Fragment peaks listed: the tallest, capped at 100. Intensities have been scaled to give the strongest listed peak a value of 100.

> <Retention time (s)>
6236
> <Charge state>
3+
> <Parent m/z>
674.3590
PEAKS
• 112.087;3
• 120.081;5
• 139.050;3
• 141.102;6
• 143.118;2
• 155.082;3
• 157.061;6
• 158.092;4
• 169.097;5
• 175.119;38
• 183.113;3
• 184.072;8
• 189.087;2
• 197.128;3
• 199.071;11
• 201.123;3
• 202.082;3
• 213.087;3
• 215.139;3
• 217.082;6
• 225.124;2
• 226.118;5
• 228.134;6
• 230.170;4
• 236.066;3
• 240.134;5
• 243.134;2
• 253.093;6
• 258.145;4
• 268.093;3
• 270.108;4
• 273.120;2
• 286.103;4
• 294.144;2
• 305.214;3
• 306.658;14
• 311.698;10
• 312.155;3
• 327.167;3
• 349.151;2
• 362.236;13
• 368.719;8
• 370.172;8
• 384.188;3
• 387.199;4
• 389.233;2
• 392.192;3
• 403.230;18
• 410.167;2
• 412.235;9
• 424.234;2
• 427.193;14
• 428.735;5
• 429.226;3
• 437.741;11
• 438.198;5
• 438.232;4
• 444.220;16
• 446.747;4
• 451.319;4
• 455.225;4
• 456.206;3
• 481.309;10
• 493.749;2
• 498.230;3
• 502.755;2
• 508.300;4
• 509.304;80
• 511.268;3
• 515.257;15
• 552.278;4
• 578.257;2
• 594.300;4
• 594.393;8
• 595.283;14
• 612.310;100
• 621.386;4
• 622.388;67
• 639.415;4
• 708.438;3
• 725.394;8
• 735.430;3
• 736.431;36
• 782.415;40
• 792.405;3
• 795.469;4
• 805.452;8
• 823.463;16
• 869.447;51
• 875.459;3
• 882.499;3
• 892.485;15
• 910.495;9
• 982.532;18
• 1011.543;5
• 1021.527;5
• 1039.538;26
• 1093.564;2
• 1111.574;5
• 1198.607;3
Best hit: (+304.21)-GFLNSSELSGLPAGPDR
Estimated probability: 99%
PTMs: a TMTpro tag on the N-terminus | Chemical formula: C82[13C]7H142N22[15N]2O29 | Calculated mass: 2020.0550 Da | Mass error: +0.1 ppm | Explained intensity: 82% | Cleavages seen: 15 of 16 | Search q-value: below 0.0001 | Taxon: Homo sapiens | Precursor neutral mass: 2020.055 Da
Fragment ions: immonium R-NH3 = 112.09; immonium F = 120.08; internal PA-CO = 141.10; internal GP = 155.08; y1-NH3 = 158.09; internal PA = 169.10; y1 = 175.12; internal LS-H2O = 183.11; internal NS-H2O = 184.07; internal SE-CO = 189.09; internal SE-H2O = 199.07; internal LS = 201.12; internal NS = 202.08; internal PD = 213.09; internal EL-CO = 215.14; internal SE = 217.08; internal EL-H2O = 225.12; internal PAG = 226.12; internal LN = 228.13; internal LSG-H2O = 240.13; internal EL = 243.13; internal LSG = 258.15; internal GPD = 270.11; y2-NH3 = 273.12; intact tag = 305.21; y6^2 = 306.66; b1 = 362.24; y3-NH3 = 370.17; y3 = 387.20; y4-NH3 = 427.19; internal PAGPD = 438.20; y4 = 444.22; a2 = 481.31; y5-NH3 = 498.23; b2 = 509.30; y5 = 515.26; y6-H2O = 594.30; a3 = 594.39; y6-NH3 = 595.28; y6 = 612.31; b3 = 622.39; a4 = 708.44; y7 = 725.39; b4 = 736.43; y8 = 782.42; a5 = 795.47; b5-H2O = 805.45; b5 = 823.46; y9 = 869.45; a6 = 882.50; b6-H2O = 892.49; b6 = 910.50; y10 = 982.53; a7 = 1011.54; b7-H2O = 1021.53; b7 = 1039.54; y11-H2O = 1093.56; y11 = 1111.57; y12 = 1198.61

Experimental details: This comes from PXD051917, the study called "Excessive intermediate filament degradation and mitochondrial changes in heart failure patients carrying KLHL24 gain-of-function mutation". The sample material stems from Homo sapiens. Proteins were cut into peptides with trypsin. Fragmentation by HCD; spectra measured on Orbitrap Exploris 480.